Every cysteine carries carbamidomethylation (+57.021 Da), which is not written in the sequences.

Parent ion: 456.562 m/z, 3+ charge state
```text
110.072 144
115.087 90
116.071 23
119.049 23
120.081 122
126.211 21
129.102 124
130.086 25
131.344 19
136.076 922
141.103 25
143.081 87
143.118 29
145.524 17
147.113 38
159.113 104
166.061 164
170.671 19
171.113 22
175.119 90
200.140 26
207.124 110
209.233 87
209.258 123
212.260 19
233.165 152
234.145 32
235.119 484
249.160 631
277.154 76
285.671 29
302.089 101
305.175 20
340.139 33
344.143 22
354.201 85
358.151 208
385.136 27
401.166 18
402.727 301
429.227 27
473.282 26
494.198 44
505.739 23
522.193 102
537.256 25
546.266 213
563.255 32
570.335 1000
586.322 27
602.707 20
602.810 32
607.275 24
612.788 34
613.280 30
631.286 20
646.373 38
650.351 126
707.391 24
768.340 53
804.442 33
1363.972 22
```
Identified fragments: 175.119 y1 +R, 473.282 y5, 570.335 y6 +P, 285.671 y6(2+), 707.391 y7 +H, 354.201 y7(2+), 804.442 y8 +P, 402.727 y8(2+), 546.266 y11(2+) +GDD, 602.810 y12(2+) +I, 277.154 b2 +YI, 537.256 y11-18(2+), 249.160 a2, 143.118 internal IG-28, 171.113 internal IG, 207.124 internal PH-28, 235.119 internal PH, 385.136 internal GDDP, 401.166 internal IGDD, 110.072 Imm-H, 136.076 Imm-Y
Shortlist:
  YIGDDPHPAGGIR (0.99)
Modifications: none; Monoisotopic mass: 1366.6630 Da; Taxon: Liquorilactobacillus hordei; Neutral mass: 1366.664 Da; Stretches of unproven order: G3-D5, A9-I12

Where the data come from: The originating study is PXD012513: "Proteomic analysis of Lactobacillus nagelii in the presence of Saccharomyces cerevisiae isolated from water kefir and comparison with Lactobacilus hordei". Sample conditions: organism: Liquorilactobacillus hordei; strain: TMW 1.1822; material: whole culture cells; treatment: none (single culture); time: 10 hour; medium: water kefir medium. Digestion of the proteins employed trypsin. Instrument: Q Exactive HF (fragmentation by HCD).